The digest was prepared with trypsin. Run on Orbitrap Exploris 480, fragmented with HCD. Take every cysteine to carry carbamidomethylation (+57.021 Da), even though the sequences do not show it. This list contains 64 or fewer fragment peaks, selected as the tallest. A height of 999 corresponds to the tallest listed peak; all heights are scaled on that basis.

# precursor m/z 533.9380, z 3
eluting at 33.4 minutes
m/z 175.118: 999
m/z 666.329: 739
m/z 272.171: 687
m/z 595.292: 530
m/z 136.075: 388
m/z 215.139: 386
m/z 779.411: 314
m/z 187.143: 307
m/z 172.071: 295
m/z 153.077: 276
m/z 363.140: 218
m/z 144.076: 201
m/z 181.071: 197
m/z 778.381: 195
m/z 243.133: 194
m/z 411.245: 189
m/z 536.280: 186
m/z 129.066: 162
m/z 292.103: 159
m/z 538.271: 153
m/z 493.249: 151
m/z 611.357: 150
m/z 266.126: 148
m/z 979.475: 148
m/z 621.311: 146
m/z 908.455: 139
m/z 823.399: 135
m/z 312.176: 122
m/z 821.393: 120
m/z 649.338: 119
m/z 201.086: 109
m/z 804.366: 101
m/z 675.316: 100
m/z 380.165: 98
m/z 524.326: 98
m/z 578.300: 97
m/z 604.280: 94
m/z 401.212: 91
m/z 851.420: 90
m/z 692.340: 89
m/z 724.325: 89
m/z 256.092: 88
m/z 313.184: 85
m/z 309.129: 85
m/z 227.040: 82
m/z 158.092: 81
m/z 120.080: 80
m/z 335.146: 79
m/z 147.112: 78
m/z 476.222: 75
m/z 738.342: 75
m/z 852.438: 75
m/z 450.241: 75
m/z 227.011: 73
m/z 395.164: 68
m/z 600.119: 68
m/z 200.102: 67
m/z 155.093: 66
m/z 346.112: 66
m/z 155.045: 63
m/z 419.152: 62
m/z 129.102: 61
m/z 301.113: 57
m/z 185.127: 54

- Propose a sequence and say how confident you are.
  (carb)-HQALQAEIAGHEPR
Reliability: 0.90

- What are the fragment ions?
  - y1, 175.118
- y2, 272.171
- y3, 401.212
- y4, 538.271
- y5, 595.292
- y6, 666.329
- y7, 779.411
- y8, 908.455
- b1, 181.071
- b2, 309.129
- b3, 380.165
- b4, 493.249
- b5, 621.311
- b6, 692.340
- b7, 821.393
- y1-NH3, 158.092
- b2-NH3, 292.103
- b3-NH3, 363.140
- b4-NH3, 476.222
- b5-NH3, 604.280
- b6-NH3, 675.316
- b7-NH3, 804.366
- a1, 153.077
- int AG, 129.066
- int AL, 185.127
- int QA, 200.102
- int AE, 201.086
- int EI-CO, 215.139
- int EI, 243.133
- int AGH, 266.126
- int QAL, 313.184
- int AGHE, 395.164